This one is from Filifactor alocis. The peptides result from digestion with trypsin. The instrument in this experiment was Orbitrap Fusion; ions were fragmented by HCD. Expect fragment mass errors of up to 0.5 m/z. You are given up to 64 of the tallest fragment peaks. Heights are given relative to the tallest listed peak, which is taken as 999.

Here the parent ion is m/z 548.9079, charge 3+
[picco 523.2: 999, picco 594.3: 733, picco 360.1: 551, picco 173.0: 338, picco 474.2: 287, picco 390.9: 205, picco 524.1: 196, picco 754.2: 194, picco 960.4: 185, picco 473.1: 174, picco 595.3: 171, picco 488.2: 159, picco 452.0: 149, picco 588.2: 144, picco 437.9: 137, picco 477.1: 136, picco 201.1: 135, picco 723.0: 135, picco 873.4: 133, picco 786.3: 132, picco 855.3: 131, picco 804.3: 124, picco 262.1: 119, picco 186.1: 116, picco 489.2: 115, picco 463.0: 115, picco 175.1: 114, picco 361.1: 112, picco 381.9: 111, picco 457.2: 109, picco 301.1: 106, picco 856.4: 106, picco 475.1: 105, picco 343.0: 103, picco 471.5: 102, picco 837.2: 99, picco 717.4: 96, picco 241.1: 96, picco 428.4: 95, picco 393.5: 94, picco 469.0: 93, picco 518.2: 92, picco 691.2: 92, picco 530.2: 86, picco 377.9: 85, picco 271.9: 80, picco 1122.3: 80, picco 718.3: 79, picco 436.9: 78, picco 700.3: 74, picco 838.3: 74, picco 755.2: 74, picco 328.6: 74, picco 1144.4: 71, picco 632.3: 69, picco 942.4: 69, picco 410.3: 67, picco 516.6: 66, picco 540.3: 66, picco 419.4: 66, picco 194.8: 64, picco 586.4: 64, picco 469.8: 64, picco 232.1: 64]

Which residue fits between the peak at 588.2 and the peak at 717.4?
Gap: 129.2 | Match: glutamate (E) | Residue mass: 129.0

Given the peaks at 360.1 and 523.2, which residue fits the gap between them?
A residue mass of 163.1, that of tyrosine (Y), matches the observed gap of 163.1.

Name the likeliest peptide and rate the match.
SIYHSESSC[+57.0215]AYANR
Estimated confidence: 99%

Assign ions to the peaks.
y1 = 175.1, y3 = 360.1, y4 = 523.2, y4^2 = 262.1, y5 = 594.3, y6 = 754.2, y6^2 = 377.9, y10 = 1144.4, y12^2 = 723.0, b2 = 201.1, b5 = 588.2, b6 = 717.4, b7 = 804.3, b10 = 1122.3, y11-H2O^2 = 632.3, b7-H2O = 786.3, b8-H2O = 873.4, a2 = 173.0, y3+i = 361.1, y4+i = 524.1, y5+i = 595.3, y6+i = 755.2

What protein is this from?
Glutaminase (glsA, D6GQT8), residues 155 to 168.